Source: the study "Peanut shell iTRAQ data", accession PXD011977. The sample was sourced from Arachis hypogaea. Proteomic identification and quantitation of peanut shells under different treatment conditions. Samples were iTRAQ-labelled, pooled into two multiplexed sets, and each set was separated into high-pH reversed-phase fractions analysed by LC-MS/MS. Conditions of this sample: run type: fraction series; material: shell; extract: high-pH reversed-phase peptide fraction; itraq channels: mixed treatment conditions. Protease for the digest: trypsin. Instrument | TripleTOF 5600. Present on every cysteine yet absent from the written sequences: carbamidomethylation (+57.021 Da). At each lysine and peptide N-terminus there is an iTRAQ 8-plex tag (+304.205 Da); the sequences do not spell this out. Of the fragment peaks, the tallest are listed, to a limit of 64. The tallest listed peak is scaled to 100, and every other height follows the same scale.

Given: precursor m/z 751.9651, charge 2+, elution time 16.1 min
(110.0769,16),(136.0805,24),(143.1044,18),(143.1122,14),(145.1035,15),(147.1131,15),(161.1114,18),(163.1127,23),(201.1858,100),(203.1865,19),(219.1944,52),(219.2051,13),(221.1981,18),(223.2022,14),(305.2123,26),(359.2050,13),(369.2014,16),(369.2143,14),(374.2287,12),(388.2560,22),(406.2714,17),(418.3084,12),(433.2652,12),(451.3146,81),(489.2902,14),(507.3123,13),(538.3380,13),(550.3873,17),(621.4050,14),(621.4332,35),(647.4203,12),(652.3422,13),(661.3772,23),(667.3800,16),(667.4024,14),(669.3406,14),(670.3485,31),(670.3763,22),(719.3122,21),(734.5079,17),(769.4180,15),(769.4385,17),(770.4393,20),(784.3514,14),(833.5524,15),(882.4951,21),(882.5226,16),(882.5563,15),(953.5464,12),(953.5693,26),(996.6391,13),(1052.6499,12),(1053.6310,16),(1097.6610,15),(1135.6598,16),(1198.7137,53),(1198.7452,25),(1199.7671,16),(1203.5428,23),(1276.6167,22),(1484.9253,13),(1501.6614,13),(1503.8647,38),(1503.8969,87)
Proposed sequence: TTYVIAVK [99%]
Monoisotopic mass: 1501.9329 Da
Precursor mass error: -11.5 ppm
Intensity explained: 22%
Backbone bonds with an ion: 6 of 7
Precursor neutral mass: 1501.916 Da
Stretches of unproven order: T1-T2
Identified fragments: 305.2123 is cleaved tag, 451.3146 is y1, 489.2902 is b2-H2O, 507.3123 is b2, 550.3873 is y2, 621.4332 is y3, 670.3763 is b3, 734.5079 is y4, 769.4385 is b4, 882.5226 is b5, 953.5693 is b6, 996.6391 is y6, 1052.6499 is b7